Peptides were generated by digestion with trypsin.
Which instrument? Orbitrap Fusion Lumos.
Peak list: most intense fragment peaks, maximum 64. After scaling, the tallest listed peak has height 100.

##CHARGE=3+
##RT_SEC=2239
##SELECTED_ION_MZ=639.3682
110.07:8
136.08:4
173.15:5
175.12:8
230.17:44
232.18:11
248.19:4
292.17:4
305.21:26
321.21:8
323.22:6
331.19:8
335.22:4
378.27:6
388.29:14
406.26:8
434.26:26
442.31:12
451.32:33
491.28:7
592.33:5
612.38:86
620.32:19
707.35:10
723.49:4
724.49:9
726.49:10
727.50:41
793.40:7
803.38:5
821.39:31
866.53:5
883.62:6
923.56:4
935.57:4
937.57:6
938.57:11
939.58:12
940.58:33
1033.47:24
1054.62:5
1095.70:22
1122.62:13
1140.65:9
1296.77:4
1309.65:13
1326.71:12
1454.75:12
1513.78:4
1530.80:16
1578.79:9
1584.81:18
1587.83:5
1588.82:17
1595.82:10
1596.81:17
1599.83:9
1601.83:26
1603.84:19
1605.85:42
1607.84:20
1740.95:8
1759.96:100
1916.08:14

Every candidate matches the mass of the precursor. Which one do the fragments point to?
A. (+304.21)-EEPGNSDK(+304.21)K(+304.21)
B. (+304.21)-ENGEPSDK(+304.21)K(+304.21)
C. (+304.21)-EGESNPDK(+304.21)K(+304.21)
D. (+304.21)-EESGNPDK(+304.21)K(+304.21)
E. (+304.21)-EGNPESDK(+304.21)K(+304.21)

Candidate C: (+304.21)-EGESNPDK(+304.21)K(+304.21).

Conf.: very high, 99%
Ions assigned: 305.21 intact tag, 406.26 a1, 434.26 b1, 442.31 y2 2+, 451.32 y1, 491.28 b2, 592.33 a3, 620.32 b3, 707.35 b4, 793.40 a5, 803.38 b5-H2O, 821.39 b5, 883.62 y2, 1033.47 b7, 1095.70 y4, 1296.77 y6, 1916.08 p